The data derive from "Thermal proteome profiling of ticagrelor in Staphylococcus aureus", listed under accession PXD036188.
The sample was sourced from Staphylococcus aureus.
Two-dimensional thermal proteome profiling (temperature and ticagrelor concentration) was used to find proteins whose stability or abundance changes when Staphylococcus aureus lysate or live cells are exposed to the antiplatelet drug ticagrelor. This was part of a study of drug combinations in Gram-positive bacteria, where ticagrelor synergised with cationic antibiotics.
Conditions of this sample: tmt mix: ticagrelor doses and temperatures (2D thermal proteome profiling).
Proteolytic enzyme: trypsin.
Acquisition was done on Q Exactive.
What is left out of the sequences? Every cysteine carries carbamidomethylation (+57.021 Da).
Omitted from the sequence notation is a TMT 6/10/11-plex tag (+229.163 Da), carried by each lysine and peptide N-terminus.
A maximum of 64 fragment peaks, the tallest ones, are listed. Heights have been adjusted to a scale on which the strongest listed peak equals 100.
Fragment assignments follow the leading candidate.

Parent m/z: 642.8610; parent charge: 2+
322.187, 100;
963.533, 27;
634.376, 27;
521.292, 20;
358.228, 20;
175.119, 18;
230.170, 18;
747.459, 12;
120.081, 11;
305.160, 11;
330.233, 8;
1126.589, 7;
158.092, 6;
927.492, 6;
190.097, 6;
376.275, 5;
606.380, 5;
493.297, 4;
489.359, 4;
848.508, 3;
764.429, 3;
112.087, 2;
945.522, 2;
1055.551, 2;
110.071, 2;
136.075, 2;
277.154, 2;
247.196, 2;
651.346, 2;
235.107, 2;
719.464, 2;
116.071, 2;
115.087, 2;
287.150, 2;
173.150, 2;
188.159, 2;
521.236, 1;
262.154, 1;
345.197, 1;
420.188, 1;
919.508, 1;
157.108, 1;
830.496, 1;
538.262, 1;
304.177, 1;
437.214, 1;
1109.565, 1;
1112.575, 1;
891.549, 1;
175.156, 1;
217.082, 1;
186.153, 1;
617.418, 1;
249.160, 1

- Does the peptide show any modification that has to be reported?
  No.

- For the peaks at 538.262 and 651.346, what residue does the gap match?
  For a gap of 113.084, the match is leucine or isoleucine (L/I), with residue mass 113.084.

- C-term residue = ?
  That is arginine (R).

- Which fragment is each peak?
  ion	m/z
y1	175.119
y2	322.187
y3	437.214
y4	538.262
y5	651.346
y6	764.429
y7	927.492
b1	358.228
b2	521.292
b3	634.376
b4	747.459
b5	848.508
b6	963.533
y1-H2O	157.108
y1-NH3	158.092
y2-H2O	304.177
y2-NH3	305.160
y3-NH3	420.188
y4-NH3	521.236
b5-H2O	830.496
b6-H2O	945.522
a1	330.233
a2	493.297
a3	606.380
a4	719.464
int(TD)	217.082
int(YL-CO)	249.160
int(YL)	277.154
immonium R-NH3	112.087
immonium F	120.081
immonium Y	136.075
cleaved tag	230.170

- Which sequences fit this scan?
  QYLITDFR
Estimated confidence: 99%